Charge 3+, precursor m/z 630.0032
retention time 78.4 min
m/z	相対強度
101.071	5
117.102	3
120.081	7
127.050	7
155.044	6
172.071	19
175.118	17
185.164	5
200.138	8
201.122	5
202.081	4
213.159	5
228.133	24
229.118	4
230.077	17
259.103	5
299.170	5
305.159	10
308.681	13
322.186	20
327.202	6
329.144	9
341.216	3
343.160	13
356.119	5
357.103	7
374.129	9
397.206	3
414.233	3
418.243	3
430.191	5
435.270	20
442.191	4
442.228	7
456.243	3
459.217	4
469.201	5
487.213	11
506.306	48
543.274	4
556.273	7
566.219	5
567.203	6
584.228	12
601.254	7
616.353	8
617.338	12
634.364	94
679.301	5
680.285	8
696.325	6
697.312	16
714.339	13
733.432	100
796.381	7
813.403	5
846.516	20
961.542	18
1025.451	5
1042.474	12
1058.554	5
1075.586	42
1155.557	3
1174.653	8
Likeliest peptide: GNSDINLVNDIVQAIFR
Probability correct: 99%
Mods: none | Formula: C82H134N24O27 | Monoisotopic mass: 1886.9850 Da | Explained intensity: 90% | Bonds covered: 15 of 16 | Source protein: Uncharacterized protein LOC116287357 (LOC116287357, A0A6P8H0D8) | Neutral mass: 1886.988 Da | Order not shown by the fragments: G1-N2
Peak identities:
  733.432 y6
  634.364 y5
  506.306 y4
  1075.586 y9
  228.133 int. IN
  435.270 y3
  846.516 y7
  322.186 y2
  172.071 b2
  961.542 y8
  230.077 int. ND
  175.118 y1
  697.312 b7-NH3
  714.339 b7
  343.160 int. DIN
  617.338 y5-NH3
  584.228 b6-NH3
  1042.474 b10
  487.213 b5
  305.159 y2-NH3
  329.144 int. VND
  374.129 b4
  1174.653 y10
  200.138 int. IN-CO
  796.381 b8-NH3
  601.254 b6
  120.081 imm F
  357.103 b4-NH3
  442.228 int. LVND
  155.044 b2-NH3
  327.202 int. NLV
  696.325 b7-H2O
  469.201 b5-H2O
  101.071 imm Q
  201.122 int. DI-CO
  299.170 int. VQA
  356.119 b4-H2O
  259.103 b3
  1058.554 y9-NH3
  213.159 int. LV
  185.164 int. LV-CO
  1025.451 b10-NH3
  430.191 int. NSDI
  813.403 b8
  202.081 int. NS
  459.217 a5
  229.118 int. DI
  341.216 int. INL
  1155.557 b11
  456.243 int. DINL
  418.243 y3-NH3

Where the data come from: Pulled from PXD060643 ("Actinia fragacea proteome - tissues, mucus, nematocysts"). Origin (species): Actinia fragacea. Recorded for this sample: material: nematocysts; extract: SDT buffer protein extract, trypsin digest. Proteins were subjected to digestion with trypsin. Note that the instrument was Q Exactive HF.